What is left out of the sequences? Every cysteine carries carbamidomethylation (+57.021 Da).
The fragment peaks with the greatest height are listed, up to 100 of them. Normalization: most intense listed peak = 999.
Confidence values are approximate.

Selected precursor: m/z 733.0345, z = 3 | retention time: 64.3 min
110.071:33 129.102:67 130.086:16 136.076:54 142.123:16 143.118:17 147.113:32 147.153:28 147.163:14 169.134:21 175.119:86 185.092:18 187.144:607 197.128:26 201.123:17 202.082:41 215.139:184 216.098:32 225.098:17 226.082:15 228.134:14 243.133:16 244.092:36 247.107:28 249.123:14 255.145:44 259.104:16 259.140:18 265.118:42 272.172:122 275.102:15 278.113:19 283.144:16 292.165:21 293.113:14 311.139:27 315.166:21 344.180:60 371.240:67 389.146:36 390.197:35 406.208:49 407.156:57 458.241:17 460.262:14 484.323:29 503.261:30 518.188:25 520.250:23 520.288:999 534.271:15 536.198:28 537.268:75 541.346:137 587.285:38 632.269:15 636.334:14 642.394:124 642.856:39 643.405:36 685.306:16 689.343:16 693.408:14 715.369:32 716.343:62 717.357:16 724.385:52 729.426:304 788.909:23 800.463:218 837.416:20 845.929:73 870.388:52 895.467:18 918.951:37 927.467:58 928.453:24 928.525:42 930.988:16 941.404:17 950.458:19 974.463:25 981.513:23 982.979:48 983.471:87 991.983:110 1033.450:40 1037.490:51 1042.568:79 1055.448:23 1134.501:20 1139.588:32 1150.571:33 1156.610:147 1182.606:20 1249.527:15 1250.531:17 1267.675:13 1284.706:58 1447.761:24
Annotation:
175.119 y1+
272.172 y2+
371.240 y3+
484.323 y4+
541.346 y5+
642.394 y6+
729.426 y7+
800.463 y8+
928.525 y9+
1042.568 y10+
1156.610 y11+
1284.706 y12+
642.856 y12++
1447.761 y13+
724.385 y13++
788.909 y14++
845.929 y15++
927.467 y16++
991.983 y17++
215.139 b2+
344.180 b3+
255.145 y2-NH3+
1139.588 y11-NH3+
1267.675 y12-NH3+
837.416 y15-NH3++
918.951 y16-NH3++
982.979 y17-H2O++
983.471 y17-NH3++
197.128 b2-H2O+
187.144 a2+
216.098 int NE-CO
226.082 int NE-H2O
243.133 int IE
244.092 int NE
265.118 int EY-CO
275.102 int EY-H2O
278.113 int YN
292.165 int YK
293.113 int EY
389.146 int EYN-H2O
406.208 int YKN
407.156 int EYN
520.250 int YKNN
536.198 int EYNE
136.076 imm(Y)
Match: TIEYNEYKNNQASTGIVPR (secure, 99%)
Mods: none | Chemical formula: C95H149N27O33 | Calculated monoisotopic mass: 2196.0811 Da | Source protein: Protein phosphatase 2C homolog 4 (PTC4, P38089) | Precursor neutral mass: 2196.082 Da

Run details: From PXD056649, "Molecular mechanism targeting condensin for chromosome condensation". In terms of species, the sample is from Saccharomyces cerevisiae. Purified proteins crosslinked with BS3 (or EDC/NHS), resolved by SDS-PAGE, bands reduced, alkylated, digested with GluC plus trypsin or trypsin only; EASY-Spray 50 cm C18 nanoLC, Orbitrap Fusion Lumos, high/high MS and MS2 in Orbitrap. Proteolytic enzyme: trypsin. Instrument: Orbitrap Fusion Lumos.